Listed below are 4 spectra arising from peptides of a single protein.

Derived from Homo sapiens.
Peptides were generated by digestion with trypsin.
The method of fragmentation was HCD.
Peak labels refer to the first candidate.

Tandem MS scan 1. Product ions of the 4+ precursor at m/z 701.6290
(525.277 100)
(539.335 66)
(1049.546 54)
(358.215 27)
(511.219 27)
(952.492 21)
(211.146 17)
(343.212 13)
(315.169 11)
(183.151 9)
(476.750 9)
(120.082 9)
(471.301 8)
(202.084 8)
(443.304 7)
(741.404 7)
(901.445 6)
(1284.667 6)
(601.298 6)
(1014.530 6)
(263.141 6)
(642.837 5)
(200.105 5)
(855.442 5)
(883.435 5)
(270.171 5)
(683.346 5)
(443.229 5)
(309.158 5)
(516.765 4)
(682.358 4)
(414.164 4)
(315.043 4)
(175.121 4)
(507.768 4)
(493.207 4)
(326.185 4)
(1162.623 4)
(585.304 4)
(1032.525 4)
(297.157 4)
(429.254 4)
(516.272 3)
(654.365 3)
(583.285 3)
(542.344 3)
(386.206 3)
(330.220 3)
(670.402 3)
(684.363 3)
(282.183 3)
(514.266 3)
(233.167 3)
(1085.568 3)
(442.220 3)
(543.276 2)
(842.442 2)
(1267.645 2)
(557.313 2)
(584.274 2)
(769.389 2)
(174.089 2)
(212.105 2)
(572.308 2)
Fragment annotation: y1+ (175.121) | y3+ (343.212) | y5+ (539.335) | y5++ (270.171) | y6+ (654.365) | y8+ (855.442) | y9+ (952.492) | y9++ (476.750) | y10+ (1049.546) | y10++ (525.277) | y11+ (1162.623) | b2+ (202.084) | b3+ (315.169) | b4+ (443.229) | b6+ (601.298) | b9+ (901.445) | b10+ (1014.530) | b11+ (1085.568) | b13+ (1284.667) | y3-NH3+ (326.185) | y10-NH3+ (1032.525) | y10-H2O++ (516.272) | y10-NH3++ (516.765) | b3-H2O+ (297.157) | b6-H2O+ (583.285) | b6-NH3+ (584.274) | b7-H2O+ (682.358) | b7-NH3+ (683.346) | b8-H2O+ (769.389) | b9-H2O+ (883.435) | b13-NH3+ (1267.645) | a2+ (174.089) | int(PL-CO) (183.151) | int(AQ) (200.105) | int(PL) (211.146) | int(PN) (212.105) | int(APL) (282.183) | int(PPN) (309.158) | int(PLF) (358.215) | int(QSAV) (386.206) | int(PNSD) (414.164) | int(APLF) (429.254) | int(PLFI) (471.301) | int(PPNSD) (511.219) | immonium F (120.082)
Peptide call: NSLQSAVSNIAQAPLFIPPNSDPVPAR [very strong, 99%]

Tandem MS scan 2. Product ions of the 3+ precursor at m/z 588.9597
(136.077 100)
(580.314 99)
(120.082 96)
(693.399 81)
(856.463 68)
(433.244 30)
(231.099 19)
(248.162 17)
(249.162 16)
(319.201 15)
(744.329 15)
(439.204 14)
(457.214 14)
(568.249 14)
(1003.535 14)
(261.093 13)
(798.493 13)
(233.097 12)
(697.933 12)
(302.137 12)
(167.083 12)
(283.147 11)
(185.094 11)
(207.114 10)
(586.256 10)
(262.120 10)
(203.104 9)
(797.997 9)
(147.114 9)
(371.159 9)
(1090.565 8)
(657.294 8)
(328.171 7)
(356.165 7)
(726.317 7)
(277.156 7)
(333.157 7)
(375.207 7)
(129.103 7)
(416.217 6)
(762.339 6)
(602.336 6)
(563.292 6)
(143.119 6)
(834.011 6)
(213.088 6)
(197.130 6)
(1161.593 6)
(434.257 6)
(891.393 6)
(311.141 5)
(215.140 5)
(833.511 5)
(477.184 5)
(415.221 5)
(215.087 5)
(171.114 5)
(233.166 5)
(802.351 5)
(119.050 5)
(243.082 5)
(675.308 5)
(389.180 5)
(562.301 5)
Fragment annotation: y1+ (147.114) | y2+ (248.162) | y3+ (319.201) | y4+ (433.244) | y5+ (580.314) | y6+ (693.399) | y7+ (856.463) | y8+ (1003.535) | y9+ (1090.565) | y10+ (1161.593) | b2+ (261.093) | b6+ (675.308) | b7+ (762.339) | y1-H2O+ (129.103) | y4-NH3+ (416.217) | y5-H2O+ (562.301) | y5-NH3+ (563.292) | b2-H2O+ (243.082) | b3-H2O+ (356.165) | b4-H2O+ (457.214) | b5-H2O+ (586.256) | b6-H2O+ (657.294) | b7-H2O+ (744.329) | b8-H2O+ (891.393) | a2+ (233.097) | int(IT-H2O) (197.130) | int(TE-CO) (203.104) | int(TE-H2O) (213.088) | int(IT) (215.140) | int(TE) (231.099) | int(YL-CO) (249.162) | int(FN) (262.120) | int(YL) (277.156) | int(FY-CO) (283.147) | int(TEA) (302.137) | int(FY) (311.141) | int(FNA) (333.157) | int(LFN) (375.207) | int(ITEA) (415.221) | immonium F (120.082) | immonium Y (136.077)
Peptide call: EMITEASFYLFNATK [very strong, 99%]

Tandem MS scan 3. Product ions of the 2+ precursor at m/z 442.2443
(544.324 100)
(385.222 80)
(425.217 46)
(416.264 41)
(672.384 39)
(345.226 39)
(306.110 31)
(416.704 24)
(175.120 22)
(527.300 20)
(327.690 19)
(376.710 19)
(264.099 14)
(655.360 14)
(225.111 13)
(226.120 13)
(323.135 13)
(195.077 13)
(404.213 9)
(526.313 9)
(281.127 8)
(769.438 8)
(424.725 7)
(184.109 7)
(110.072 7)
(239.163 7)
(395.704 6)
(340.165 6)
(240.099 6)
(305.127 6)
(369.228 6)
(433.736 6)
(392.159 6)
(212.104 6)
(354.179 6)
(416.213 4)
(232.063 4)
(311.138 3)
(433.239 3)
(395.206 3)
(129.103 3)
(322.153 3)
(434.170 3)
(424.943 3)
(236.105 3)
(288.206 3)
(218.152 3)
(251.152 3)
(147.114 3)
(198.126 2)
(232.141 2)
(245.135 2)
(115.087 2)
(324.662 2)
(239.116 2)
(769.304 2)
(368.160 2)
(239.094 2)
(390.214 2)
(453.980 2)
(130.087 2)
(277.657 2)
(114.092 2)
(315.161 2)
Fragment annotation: y1+ (175.120) | y2+ (288.206) | y3+ (345.226) | y4+ (416.264) | y5+ (544.324) | y6+ (672.384) | y7+ (769.438) | y7++ (385.222) | b2+ (212.104) | b3+ (340.165) | y5-NH3+ (527.300) | y6-NH3+ (655.360) | y7-NH3++ (376.710) | b2-NH3+ (195.077) | b3-H2O+ (322.153) | b3-NH3+ (323.135) | a2+ (184.109) | parent-H2O++ (433.239) | parent-NH3++ (433.736) | int(PQ-CO) (198.126) | int(PQ) (226.120) | int(PQQ) (354.179) | int(PQQA) (425.217)
Peptide call: NPQQAGIR [very strong, 99%]

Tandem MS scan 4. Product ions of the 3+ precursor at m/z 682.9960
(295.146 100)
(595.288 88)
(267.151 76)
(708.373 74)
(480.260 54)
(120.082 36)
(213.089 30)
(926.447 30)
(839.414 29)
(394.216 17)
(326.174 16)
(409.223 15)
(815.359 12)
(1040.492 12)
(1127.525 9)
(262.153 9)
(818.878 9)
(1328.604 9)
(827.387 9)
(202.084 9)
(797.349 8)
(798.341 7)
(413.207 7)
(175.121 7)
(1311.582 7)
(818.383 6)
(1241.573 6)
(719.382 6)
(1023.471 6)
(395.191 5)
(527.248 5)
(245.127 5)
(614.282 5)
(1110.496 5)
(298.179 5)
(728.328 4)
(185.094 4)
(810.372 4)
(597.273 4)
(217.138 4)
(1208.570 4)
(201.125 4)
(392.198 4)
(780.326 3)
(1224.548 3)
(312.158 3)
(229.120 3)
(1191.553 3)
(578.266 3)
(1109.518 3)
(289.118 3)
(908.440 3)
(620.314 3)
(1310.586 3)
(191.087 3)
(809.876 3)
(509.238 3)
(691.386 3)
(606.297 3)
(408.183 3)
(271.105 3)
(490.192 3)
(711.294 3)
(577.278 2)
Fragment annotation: y1+ (175.121) | y2+ (262.153) | y3+ (409.223) | y4+ (480.260) | y5+ (595.288) | y6+ (708.373) | y7+ (839.414) | y8+ (926.447) | y9+ (1040.492) | y10+ (1127.525) | y11+ (1241.573) | y12+ (1328.604) | y15++ (827.387) | b2+ (295.146) | b3+ (394.216) | b5+ (606.297) | b6+ (719.382) | b11+ (1208.570) | y2-NH3+ (245.127) | y3-NH3+ (392.198) | y5-H2O+ (577.278) | y5-NH3+ (578.266) | y8-H2O+ (908.440) | y9-NH3+ (1023.471) | y10-H2O+ (1109.518) | y10-NH3+ (1110.496) | y11-NH3+ (1224.548) | y12-H2O+ (1310.586) | y12-NH3+ (1311.582) | y15-H2O++ (818.383) | y15-NH3++ (818.878) | a2+ (267.151) | a6+ (691.386) | int(PD-CO) (185.094) | int(IS) (201.125) | int(SN) (202.084) | int(PD) (213.089) | int(DI) (229.120) | int(SNS-H2O) (271.105) | int(SNS) (289.118) | int(VPD) (312.158) | int(PDI) (326.174) | int(PDIS) (413.207) | int(PDISN) (527.248) | int(PDISNS) (614.282) | immonium F (120.082)
Peptide call: FFVPDISNSNSMIDAFSR [very strong, 99%]

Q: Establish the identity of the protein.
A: Calcium-activated chloride channel regulator 2 (CLCA2, Q9UQC9).

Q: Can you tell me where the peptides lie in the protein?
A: EMITEASFYLFNATK (63-77), FFVPDISNSNSMIDAFSR (465-482), NPQQAGIR (827-834), NSLQSAVSNIAQAPLFIPPNSDPVPAR (872-898).

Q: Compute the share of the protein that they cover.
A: Together they cover 68 out of 943 residues (7%).